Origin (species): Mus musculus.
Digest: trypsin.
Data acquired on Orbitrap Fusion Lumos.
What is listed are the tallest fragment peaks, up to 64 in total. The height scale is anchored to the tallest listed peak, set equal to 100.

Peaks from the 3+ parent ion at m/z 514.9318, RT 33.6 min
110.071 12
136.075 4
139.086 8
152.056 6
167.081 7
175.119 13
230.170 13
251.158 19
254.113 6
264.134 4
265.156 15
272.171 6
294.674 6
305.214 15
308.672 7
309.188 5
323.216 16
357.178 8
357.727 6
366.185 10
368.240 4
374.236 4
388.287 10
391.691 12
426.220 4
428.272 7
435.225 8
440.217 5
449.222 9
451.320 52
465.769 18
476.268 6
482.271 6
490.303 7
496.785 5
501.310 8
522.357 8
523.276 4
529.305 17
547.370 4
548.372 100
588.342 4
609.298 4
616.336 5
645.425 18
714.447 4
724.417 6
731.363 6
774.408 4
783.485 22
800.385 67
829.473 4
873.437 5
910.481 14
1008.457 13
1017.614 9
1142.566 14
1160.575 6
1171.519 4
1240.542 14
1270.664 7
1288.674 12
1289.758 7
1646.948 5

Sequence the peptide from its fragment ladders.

Precursor m/z 514.9318, charge 3+, neutral mass 1541.774 Da.

In the y series, reading runs from the C-terminus and begins at water plus a proton (19.018):
y1 451.320: +432.302 = K(+304.21)
y2 548.372: +97.052 = P
y3 645.425: +97.053 = P
Mass difference, last y ion to MH+: 897.36 = an unresolved gap

The b series goes from the N-terminus, and its starting value is a proton (1.007):
b2 529.305: +528.298 = perhaps H + S, after taking off the terminal +304.21 (order unknown)
b3 616.336: +87.031 = S
b4 731.363: +115.027 = D

Given the precursor mass, the b ion at 731.363 and the y ion at 645.425 break bonds that are 167.00 apart: S(+79.97)

From these steps alone: <gap 528.298>SDS(+79.97)PPK(+304.21).

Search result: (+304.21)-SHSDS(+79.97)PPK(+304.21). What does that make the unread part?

(+304.21)-SH weighs 528.298, for the gap of 528.298.
The peptide's calculated mass is 1541.774 Da.

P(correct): 99%
Fragment annotation:
y1	451.320
y2	548.372
y3	645.425
y3++	323.216
b2	529.305
b2++	265.156
b3	616.336
b3++	308.672
b4	731.363
b4++	366.185
y4-H3PO4	714.447
y4-H3PO4++	357.727
y5-H3PO4	829.473
b4-H2O++	357.178
b5-H3PO4	800.385
b6-H3PO4++	449.222
a2	501.310
a3	588.342
precursor-H3PO4+++	482.271
imm. H	110.071
intact tag	305.214